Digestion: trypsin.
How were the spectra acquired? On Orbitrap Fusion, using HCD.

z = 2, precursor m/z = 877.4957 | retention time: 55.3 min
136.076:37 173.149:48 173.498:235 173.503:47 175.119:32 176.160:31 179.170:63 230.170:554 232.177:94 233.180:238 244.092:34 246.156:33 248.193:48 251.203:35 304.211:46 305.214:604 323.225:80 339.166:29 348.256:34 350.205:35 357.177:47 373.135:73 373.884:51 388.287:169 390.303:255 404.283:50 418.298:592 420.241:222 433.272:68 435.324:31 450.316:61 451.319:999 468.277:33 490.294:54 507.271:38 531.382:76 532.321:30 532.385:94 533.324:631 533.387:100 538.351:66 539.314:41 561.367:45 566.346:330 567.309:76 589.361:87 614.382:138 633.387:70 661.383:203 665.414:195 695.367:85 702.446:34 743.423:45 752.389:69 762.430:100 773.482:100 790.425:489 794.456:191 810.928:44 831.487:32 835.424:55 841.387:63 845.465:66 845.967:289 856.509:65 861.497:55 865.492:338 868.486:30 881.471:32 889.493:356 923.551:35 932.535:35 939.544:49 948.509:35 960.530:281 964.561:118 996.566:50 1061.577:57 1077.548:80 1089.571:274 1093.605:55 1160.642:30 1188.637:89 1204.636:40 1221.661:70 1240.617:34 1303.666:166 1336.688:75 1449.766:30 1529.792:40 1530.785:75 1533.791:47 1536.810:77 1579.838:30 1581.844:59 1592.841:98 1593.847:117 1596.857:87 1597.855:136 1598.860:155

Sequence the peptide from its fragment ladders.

Precursor m/z 877.4957 at 2+ works out to 1752.977 Da neutral mass.

y ladder as read from the C-terminus, with water plus a proton (19.018) as the base:
y1 451.319: +432.301 = K(+304.21)
y2 566.346: +115.027 = D
y3 665.414: +99.068 = V
y4 794.456: +129.042 = E
y5 865.492: +71.036 = A
y6 964.561: +99.069 = V
y7 1093.605: +129.044 = E
y8 1221.661: +128.056 = Q
y9 1336.688: +115.027 = D
From the last y ion up to MH+: 417.30 = L/I with the terminal +304.21

b series read N-terminus first; origin at a proton (1.007):
b1 418.298: +417.291 = L/I with the terminal +304.21
b2 533.324: +115.026 = D
b3 661.383: +128.059 = Q
b4 790.425: +129.042 = E
b5 889.493: +99.068 = V
b6 960.530: +71.037 = A
b7 1089.571: +129.041 = E
b8 1188.637: +99.066 = V
b9 1303.666: +115.029 = D
Between the last b ion and the whole peptide (MH+ - H2O): 432.31 = K(+304.21)

Peptide matched to the spectrum: (+304.21)-LDQEVAEVDK(+304.21), computed mass 1752.975 Da. These steps cannot tell L from I.

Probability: 99%
Peak identities: y1 +K(+304.21) 451.319; y2 +D 566.346; y3 +V 665.414; y4 +E 794.456; y5 +A 865.492; y6 +V 964.561; y7 +E 1093.605; y8 +Q 1221.661; y9 +D 1336.688; b1 +(+304.21)-L 418.298; b2 +D 533.324; b3 +Q 661.383; b4 +E 790.425; b5 +V 889.493; b6 +A 960.530; b7 +E 1089.571; b8 +V 1188.637; b9 +D 1303.666; y8-NH3 1204.636; a1 390.303; a3 633.387; a4 762.430; a5 861.497; a6 932.535; a7 1061.577; a8 1160.642; parent-H2O^2 868.486; int(DQ) 244.092; int(QEV-H2O) 339.166; int(QEV) 357.177; int(DQE) 373.135; tag ion 305.214
Probable co-eluting peptide: (+304.21)-DFQGM(+15.99)LEYK(+304.21), charge 2, m/z 877.97; its peaks: b2 567.309; y2 614.382; b3 695.367; y3 743.423; b4 752.389; y4 856.509